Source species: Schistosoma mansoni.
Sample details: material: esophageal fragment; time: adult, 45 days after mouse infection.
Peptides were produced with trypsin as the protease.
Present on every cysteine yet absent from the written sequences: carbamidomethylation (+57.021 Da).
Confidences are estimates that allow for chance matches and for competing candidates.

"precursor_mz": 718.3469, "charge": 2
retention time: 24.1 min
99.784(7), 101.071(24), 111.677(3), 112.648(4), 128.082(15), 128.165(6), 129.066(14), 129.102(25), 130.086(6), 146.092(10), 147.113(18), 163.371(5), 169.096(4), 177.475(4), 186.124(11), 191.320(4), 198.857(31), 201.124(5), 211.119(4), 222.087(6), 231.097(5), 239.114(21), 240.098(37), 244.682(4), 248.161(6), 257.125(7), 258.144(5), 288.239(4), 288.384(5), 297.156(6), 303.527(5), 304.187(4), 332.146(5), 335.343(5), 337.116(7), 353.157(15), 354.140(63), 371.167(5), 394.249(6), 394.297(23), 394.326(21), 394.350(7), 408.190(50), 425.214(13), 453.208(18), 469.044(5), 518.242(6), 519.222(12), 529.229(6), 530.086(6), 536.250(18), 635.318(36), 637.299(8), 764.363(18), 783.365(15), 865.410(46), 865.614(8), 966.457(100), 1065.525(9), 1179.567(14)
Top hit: QQNVTTEVQCTK
Probability correct: 99%
Alternative assignments: -
Modified residues: only the fixed ones; Elemental formula: C57H98N18O23S; Precursor error: +1.4 ppm; Bond coverage: 10 of 11; Stretches of unproven order: none
What each peak is: y8 at 966.46; b3-17 at 354.14; y3 at 408.19; y7 at 865.41; b2-17 at 240.10; y5 at 635.32; y1-18 at 129.10; a1 at 101.07; b2-18 at 239.11; y4 at 536.25; y6 at 764.36; y1 at 147.11; b4-17 at 453.21; b7-18 at 783.37; b3-18 at 353.16; y10 at 1179.57; y4-17 at 519.22; y9 at 1065.53; b2 at 257.13; y1-17 at 130.09; y2 at 248.16; y4-18 at 518.24; b3 at 371.17; int TE at 231.10; int TTE at 332.15; int VT at 201.12